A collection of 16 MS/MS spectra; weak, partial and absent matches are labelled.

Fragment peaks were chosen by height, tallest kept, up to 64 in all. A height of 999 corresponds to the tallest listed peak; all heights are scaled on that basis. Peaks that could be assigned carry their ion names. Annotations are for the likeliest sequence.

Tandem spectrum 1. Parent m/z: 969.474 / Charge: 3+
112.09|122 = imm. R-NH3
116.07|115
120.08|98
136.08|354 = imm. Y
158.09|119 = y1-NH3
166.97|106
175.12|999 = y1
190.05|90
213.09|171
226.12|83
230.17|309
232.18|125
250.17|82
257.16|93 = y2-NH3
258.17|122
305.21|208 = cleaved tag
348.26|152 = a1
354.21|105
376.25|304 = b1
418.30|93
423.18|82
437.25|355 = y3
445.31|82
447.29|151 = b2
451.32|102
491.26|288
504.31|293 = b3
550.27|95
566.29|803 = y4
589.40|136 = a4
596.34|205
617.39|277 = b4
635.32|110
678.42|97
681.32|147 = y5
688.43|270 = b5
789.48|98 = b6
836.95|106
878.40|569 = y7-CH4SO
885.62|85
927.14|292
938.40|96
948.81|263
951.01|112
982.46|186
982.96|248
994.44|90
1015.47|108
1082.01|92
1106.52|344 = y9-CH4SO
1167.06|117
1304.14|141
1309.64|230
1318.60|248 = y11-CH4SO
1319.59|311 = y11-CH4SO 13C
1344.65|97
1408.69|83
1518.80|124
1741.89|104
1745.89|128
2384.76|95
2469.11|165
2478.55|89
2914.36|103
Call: [+304.2071]-AAGLATM[+15.9949]ISTMRPDIDNM[+15.9949]DEYVR - tentative, 40%; or [+304.2071]-AAGLATMISTM[+15.9949]RPDIDNM[+15.9949]DEYVR - speculative, 25%; or [+304.2071]-AAGLATM[+15.9949]ISTM[+15.9949]RPDIDNMDEYVR - speculative, 20%

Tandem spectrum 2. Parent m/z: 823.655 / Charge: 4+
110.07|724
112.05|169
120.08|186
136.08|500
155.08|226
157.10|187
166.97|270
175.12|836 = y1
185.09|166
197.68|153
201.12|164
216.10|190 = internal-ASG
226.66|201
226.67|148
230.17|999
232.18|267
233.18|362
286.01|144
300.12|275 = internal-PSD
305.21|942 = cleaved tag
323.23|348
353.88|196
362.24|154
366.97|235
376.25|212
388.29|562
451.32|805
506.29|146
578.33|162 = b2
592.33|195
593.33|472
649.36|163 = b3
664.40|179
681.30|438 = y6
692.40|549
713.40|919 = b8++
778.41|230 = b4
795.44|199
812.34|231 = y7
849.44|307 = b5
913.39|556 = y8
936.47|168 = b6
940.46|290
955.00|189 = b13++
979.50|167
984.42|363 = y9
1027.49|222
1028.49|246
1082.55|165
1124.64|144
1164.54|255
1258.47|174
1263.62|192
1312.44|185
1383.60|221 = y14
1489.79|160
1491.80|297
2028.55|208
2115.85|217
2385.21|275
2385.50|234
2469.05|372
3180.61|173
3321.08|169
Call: [+304.2071]-WSAEASGK[+304.2071]PSPSDPGSGTATMMNSSSR - good, 90%

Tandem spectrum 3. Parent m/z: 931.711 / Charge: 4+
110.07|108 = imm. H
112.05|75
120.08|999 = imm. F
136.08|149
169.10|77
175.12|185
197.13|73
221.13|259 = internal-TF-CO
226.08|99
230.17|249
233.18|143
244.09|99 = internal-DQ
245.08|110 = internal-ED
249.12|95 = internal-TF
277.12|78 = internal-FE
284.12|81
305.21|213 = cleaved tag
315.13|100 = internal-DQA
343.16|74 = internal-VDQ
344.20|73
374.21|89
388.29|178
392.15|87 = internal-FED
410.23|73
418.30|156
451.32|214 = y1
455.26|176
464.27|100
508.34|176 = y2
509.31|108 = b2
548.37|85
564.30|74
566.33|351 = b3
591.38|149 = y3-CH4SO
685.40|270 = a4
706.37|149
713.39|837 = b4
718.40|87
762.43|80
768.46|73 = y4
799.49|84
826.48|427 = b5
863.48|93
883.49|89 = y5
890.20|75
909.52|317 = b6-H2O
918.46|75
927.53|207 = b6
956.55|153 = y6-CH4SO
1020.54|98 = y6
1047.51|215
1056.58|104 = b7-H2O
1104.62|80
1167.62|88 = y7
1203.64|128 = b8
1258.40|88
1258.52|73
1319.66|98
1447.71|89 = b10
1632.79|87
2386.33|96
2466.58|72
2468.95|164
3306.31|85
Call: [+304.2071]-GFGFITFEDEQSVDQAVNMHFHDIM[+15.9949]GK[+304.2071] - firm, 99%

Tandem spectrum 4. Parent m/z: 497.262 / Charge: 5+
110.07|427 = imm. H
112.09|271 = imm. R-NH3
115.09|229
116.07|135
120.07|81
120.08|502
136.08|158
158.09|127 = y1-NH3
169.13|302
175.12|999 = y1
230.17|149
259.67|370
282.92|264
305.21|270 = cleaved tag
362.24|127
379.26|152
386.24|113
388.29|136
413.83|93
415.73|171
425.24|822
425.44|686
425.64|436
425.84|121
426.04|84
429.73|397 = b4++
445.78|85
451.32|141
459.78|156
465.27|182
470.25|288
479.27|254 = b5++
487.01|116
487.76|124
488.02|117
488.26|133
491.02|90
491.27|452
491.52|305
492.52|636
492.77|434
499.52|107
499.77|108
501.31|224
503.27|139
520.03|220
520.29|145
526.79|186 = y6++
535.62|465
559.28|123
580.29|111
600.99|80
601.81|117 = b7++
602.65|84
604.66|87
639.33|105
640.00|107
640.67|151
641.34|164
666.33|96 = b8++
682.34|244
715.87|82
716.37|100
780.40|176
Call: [+304.2071]-MREHVMNEVDTNK[+304.2071]DR - good, 90%

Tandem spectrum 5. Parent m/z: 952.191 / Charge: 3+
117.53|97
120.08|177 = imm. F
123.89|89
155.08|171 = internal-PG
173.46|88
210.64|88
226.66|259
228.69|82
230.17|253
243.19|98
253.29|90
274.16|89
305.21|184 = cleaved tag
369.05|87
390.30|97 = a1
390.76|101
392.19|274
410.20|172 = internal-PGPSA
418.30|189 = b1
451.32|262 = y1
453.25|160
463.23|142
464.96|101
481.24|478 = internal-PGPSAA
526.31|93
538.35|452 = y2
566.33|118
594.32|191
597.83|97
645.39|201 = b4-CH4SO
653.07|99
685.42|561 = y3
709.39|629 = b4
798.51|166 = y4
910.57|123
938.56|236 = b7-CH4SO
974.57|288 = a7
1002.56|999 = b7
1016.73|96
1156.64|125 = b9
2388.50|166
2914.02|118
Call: [+304.2071]-LM[+15.9949]GSPPVPGPSAALTTMQLFSK[+304.2071] - good, 90%

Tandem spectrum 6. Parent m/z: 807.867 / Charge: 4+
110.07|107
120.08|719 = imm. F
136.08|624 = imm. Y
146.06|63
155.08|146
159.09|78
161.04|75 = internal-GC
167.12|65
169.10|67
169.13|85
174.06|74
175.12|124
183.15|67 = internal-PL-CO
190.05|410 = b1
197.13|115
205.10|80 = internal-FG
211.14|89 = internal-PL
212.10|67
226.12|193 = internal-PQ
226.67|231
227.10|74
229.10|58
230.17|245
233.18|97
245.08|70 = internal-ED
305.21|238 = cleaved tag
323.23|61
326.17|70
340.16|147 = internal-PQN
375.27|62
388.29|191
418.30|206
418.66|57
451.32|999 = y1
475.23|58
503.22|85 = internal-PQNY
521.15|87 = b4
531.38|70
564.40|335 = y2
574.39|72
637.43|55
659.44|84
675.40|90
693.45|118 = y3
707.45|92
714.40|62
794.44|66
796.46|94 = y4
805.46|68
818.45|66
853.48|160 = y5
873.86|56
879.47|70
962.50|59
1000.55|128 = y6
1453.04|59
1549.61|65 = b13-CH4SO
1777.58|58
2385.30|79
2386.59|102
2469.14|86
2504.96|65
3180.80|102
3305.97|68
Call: [+42.0106]-M[+15.9949]EDSMDM[+15.9949]DMSPLRPQNYLFGCELK[+304.2071] - speculative, 30%; or [+42.0106]-M[+15.9949]EDSMDMDM[+15.9949]SPLRPQNYLFGCELK[+304.2071] - speculative, 30%; or [+42.0106]-M[+15.9949]EDSM[+15.9949]DMDMSPLRPQNYLFGCELK[+304.2071] - speculative, 25%

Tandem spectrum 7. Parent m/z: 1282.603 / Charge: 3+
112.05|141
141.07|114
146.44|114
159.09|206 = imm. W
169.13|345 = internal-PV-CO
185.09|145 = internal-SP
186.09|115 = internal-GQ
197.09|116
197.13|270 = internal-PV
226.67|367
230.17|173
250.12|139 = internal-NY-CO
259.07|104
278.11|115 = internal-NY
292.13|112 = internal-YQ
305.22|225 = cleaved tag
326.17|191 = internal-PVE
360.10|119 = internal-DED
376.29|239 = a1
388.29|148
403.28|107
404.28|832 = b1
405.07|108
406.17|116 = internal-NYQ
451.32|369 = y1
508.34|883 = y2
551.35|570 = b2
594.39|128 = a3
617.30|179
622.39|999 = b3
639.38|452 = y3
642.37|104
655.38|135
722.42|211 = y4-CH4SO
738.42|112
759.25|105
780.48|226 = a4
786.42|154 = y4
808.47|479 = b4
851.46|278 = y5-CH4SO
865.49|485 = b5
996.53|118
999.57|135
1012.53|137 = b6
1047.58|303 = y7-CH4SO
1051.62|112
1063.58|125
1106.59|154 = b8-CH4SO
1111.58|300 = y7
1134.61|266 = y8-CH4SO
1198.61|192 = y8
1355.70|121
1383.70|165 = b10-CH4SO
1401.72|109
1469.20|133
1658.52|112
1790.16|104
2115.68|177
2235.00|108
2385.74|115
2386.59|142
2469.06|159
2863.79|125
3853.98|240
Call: [+304.2071]-VFAWGM[+15.9949]GTNYQLGTGQDEDAWSPVEM[+15.9949]MGK[+304.2071] - tentative, 60%; or [+304.2071]-VFAWGM[+15.9949]GTNYQLGTGQDEDAWSPVEMM[+15.9949]GK[+304.2071] - speculative, 30%

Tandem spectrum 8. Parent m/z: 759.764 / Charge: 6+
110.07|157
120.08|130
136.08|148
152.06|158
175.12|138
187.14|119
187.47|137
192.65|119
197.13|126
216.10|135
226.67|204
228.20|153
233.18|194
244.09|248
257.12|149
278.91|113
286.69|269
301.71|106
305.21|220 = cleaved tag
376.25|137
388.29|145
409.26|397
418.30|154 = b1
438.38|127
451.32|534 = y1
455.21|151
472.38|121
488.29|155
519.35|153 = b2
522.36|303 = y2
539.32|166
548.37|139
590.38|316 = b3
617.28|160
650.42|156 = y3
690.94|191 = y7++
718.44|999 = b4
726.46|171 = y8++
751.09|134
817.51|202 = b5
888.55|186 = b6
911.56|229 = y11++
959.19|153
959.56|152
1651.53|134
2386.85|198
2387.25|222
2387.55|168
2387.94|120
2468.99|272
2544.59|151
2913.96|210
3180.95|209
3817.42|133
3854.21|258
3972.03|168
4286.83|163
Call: [+304.2071]-LTAQVASLTSELTTLNATIQQQDQELAGLK[+304.2071]QQAK[+304.2071] - good, 90%

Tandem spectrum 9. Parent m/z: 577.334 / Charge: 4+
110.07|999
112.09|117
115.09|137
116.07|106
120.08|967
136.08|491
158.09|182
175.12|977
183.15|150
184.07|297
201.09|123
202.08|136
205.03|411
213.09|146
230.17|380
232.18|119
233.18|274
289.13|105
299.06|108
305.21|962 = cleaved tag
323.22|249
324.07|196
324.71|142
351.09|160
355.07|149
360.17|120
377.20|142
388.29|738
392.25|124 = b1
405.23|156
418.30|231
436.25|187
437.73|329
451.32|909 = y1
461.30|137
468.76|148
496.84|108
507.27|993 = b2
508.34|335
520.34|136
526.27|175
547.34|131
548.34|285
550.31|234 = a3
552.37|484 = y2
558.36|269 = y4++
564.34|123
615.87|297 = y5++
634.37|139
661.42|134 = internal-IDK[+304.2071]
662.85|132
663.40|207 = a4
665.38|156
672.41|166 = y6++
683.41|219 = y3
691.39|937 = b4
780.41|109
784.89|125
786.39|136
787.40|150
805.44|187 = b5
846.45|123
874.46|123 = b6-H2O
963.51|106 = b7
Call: [+304.2071]-SDALNSAIDK[+304.2071]MTK[+304.2071] - firm, 99%

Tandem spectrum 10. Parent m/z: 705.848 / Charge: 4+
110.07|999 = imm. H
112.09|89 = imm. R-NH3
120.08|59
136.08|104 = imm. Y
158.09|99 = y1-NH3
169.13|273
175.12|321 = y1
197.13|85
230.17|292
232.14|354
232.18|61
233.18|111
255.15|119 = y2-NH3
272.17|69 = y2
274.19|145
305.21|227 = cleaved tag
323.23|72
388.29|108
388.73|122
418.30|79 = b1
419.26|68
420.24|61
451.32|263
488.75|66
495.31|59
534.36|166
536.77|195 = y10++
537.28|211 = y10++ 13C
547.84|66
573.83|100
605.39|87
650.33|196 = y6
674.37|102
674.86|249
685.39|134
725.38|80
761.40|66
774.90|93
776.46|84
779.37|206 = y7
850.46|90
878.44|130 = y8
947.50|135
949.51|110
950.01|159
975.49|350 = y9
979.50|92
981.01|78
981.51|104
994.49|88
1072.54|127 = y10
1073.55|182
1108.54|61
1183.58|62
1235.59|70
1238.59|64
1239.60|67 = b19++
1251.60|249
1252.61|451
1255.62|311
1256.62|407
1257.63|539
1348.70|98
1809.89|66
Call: [+304.2071]-LM[+15.9949]ENM[+15.9949]RNDIASHPPVEGSYAPR - good, 90%

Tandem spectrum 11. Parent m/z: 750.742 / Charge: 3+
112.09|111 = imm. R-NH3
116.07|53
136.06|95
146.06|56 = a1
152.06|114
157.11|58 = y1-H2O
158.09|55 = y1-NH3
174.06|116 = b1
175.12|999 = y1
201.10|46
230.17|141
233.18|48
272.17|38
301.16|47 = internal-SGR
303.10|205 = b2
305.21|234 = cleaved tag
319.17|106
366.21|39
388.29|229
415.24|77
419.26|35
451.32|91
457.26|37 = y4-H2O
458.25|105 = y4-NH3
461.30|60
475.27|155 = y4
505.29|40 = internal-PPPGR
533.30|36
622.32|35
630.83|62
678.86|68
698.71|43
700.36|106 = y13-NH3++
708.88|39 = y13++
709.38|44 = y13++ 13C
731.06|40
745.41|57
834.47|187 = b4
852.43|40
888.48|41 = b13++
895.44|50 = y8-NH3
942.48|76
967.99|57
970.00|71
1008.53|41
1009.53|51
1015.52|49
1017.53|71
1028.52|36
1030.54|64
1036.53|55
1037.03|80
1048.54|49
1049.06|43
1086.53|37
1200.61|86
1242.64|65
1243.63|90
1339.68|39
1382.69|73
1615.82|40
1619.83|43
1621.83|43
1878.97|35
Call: [+42.0106]-MEVK[+304.2071]PPPGRPQPDSGRR - good, 90%

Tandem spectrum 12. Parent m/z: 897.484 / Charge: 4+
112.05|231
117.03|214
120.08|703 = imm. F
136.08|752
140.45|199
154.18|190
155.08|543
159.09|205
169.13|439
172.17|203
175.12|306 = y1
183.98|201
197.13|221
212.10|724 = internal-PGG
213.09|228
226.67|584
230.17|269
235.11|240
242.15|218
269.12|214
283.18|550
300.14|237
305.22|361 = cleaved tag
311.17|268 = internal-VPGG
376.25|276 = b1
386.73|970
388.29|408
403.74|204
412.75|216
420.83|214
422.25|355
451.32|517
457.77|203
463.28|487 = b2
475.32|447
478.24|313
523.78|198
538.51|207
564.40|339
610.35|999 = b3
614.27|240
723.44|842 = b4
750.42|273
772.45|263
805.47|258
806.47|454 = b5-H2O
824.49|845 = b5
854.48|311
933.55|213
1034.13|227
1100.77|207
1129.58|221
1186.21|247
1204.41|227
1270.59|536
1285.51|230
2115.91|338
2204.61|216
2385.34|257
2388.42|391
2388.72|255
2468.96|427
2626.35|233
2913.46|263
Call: [+304.2071]-ASFITPVPGGVGPMTVAMLM[+15.9949]QSTVESAK[+304.2071]R - speculative, 25%; or [+304.2071]-ASFITPVPGGVGPMTVAM[+15.9949]LMQSTVESAK[+304.2071]R - speculative, 20%; or [+304.2071]-ASFITPVPGGVGPM[+15.9949]TVAMLMQSTVESAK[+304.2071]R - speculative, 10%

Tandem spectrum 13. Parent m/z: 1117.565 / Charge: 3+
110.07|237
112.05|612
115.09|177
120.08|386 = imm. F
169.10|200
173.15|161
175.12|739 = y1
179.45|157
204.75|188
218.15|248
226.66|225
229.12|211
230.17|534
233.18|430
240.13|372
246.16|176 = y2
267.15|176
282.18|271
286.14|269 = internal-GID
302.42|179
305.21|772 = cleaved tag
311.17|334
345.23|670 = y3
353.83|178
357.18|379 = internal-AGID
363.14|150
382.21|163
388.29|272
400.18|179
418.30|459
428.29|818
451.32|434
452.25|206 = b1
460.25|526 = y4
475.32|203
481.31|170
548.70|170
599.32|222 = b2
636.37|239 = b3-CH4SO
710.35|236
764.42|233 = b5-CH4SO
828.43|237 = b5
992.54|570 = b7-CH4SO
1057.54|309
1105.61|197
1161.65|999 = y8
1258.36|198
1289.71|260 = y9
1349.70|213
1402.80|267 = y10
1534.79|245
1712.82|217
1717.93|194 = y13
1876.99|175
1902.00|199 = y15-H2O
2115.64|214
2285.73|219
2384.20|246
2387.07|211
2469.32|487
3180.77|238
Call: [+304.2071]-M[+15.9949]FTAGIDLM[+15.9949]DMASDILQPK[+304.2071]GDDVAR - tentative, 60%; or [+304.2071]-M[+15.9949]FTAGIDLMDM[+15.9949]ASDILQPK[+304.2071]GDDVAR - speculative, 30%

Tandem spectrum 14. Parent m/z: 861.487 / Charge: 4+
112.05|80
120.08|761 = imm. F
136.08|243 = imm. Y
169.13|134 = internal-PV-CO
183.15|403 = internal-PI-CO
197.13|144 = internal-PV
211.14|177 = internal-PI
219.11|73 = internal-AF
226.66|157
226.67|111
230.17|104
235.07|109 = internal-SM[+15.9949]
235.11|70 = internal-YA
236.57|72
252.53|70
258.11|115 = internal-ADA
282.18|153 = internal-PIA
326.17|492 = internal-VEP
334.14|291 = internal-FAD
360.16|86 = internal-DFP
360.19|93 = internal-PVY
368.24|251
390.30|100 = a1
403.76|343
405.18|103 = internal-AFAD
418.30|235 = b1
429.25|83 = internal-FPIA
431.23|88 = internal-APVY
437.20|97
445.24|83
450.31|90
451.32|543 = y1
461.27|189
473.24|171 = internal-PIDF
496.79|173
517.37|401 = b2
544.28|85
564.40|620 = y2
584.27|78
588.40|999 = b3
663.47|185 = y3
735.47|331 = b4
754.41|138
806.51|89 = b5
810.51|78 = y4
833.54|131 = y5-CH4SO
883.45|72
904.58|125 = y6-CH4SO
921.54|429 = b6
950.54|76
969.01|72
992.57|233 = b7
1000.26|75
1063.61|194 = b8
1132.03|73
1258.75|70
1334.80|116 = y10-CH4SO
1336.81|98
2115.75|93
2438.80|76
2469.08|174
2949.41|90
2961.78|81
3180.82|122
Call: [+304.2071]-IVAFADAAVEPIDFPIAPVYAASM[+15.9949]VLK[+304.2071] - good, 90%

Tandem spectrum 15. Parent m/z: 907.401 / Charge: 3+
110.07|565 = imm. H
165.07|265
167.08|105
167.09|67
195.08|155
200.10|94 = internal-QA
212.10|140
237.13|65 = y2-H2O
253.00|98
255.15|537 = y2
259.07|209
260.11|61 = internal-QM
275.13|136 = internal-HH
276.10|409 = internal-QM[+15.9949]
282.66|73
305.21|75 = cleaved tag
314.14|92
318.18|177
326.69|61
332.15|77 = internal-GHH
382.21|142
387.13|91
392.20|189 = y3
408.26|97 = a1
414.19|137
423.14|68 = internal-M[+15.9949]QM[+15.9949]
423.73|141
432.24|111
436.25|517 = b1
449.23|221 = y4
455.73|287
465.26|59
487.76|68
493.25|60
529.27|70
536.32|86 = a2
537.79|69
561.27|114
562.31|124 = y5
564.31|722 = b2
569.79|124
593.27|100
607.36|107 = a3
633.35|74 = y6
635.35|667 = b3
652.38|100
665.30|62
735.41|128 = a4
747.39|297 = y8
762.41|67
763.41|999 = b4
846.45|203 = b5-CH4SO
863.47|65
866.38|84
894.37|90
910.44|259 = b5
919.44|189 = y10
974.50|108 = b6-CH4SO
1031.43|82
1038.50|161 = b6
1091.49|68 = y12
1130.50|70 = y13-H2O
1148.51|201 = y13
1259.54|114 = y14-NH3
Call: [+304.2071]-MQAQM[+15.9949]QM[+15.9949]QMQGGDGDGGALGHHV - good, 90%; or [+304.2071]-MQAQM[+15.9949]QMQM[+15.9949]QGGDGDGGALGHHV - speculative, 10%

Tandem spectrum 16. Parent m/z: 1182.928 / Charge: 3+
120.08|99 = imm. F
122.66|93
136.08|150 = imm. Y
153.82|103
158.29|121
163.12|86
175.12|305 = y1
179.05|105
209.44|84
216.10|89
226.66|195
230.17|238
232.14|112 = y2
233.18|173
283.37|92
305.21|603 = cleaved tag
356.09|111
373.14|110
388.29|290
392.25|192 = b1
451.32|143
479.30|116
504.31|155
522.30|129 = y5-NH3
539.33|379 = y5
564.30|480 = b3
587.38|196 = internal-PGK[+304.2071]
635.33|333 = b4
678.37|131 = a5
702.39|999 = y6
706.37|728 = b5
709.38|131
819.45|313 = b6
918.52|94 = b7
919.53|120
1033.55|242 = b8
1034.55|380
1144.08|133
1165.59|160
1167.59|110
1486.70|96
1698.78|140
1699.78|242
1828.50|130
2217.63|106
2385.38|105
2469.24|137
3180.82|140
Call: [+304.2071]-SGDAAIVDMVPGK[+304.2071]PMCVESFSDYPPLGR - good, 90%

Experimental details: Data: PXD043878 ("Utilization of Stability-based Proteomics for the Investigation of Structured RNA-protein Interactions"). Derived from Homo sapiens. Sample conditions: strain: LNCaP; material: nuclear lysate. The sample was digested using trypsin. The instrument in this experiment was Orbitrap Exploris 480; ions were fragmented by HCD.